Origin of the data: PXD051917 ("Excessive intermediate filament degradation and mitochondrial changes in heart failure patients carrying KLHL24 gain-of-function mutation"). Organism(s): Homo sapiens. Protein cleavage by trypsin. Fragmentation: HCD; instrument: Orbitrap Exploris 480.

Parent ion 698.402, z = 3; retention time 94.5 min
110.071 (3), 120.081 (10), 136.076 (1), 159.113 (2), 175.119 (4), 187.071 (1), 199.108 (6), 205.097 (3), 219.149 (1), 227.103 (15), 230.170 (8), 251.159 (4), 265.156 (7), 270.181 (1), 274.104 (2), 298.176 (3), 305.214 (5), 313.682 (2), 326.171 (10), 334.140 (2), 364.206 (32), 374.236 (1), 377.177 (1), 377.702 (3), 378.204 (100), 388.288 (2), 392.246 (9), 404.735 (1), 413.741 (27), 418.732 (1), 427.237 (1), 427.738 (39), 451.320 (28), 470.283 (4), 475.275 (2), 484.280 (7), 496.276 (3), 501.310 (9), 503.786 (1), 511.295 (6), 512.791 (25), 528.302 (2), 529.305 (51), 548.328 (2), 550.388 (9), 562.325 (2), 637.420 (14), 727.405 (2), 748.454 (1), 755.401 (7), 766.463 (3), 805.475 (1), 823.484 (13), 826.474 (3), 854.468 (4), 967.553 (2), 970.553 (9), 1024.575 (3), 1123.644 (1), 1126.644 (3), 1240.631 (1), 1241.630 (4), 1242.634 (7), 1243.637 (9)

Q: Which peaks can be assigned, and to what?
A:
451.32 y1
550.39 y2
637.42 y3
766.46 y4
823.48 y5
970.55 y6
1126.64 y8
392.25 b1
529.31 b2
265.16 b2 2+
313.68 b3 2+
755.40 b4
378.20 b4 2+
854.47 b5
427.74 b5 2+
967.55 b6
484.28 b6 2+
1024.58 b7
512.79 b7 2+
1123.64 b8
562.33 b8 2+
748.45 y4-H2O
805.48 y5-H2O
511.30 b2-H2O
418.73 b5-H2O 2+
475.28 b6-H2O 2+
503.79 b7-H2O 2+
501.31 a2
727.41 a4
826.47 a5
187.07 internal GE
199.11 internal PE-CO
205.10 internal FG
227.10 internal PE
270.18 internal VIG
274.10 internal GES
326.17 internal PEV
334.14 internal FGE
496.28 internal PEVIG
110.07 immonium H
120.08 immonium F
305.21 cleaved tag

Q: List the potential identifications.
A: (+304.21)-SHPEVIGVFGESVK(+304.21)
Assignment confidence: firm, 99%

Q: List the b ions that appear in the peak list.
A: b1, b2, b3, b4, b5, b6, b7 and b8.